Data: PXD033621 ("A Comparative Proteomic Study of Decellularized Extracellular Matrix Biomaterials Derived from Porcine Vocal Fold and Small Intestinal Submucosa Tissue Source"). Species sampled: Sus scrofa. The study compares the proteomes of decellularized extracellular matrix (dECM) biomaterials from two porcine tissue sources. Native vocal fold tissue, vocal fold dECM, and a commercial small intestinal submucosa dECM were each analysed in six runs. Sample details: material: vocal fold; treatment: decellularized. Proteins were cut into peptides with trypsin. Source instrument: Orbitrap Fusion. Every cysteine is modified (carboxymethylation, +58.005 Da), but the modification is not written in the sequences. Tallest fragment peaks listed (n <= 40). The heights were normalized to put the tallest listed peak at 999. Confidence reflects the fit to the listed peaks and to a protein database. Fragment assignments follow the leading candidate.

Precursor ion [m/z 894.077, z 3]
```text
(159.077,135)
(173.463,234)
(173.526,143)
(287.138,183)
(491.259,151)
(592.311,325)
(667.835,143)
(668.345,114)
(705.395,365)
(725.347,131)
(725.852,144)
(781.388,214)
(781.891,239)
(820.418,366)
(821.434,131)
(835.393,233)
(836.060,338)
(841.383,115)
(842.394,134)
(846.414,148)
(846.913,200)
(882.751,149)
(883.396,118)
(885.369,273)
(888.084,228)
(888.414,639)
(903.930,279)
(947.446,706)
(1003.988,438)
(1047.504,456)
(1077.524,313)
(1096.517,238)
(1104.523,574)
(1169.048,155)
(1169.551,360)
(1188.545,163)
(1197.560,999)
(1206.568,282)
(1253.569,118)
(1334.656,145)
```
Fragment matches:
159.077 → b2
287.138 → b3
491.259 → y4
592.311 → y5
667.835 → y11++
705.395 → y6
725.347 → y12++
725.852 → y12++ iso1
781.891 → y13++
820.418 → y7
846.414 → y14++
846.913 → y14++ iso1
888.084 → prec-H2O+++
888.414 → prec-NH3+++
903.930 → y15++
947.446 → y16++
1003.988 → y17++
1047.504 → y18++
1077.524 → y9
1104.523 → y19++
1169.048 → y20++
1169.551 → y20++ iso1
1197.560 → y21++
1206.568 → y10
1253.569 → b23++
1334.656 → y11
Potential peptides:
1. TGQGENSLSDELDKEQEDITNTTR (0.99)
Elemental formula: C106H174N32O49
Share of listed intensity explained: 76%
Order not shown by the fragments: T1-G2, Q16-E17, N21-T23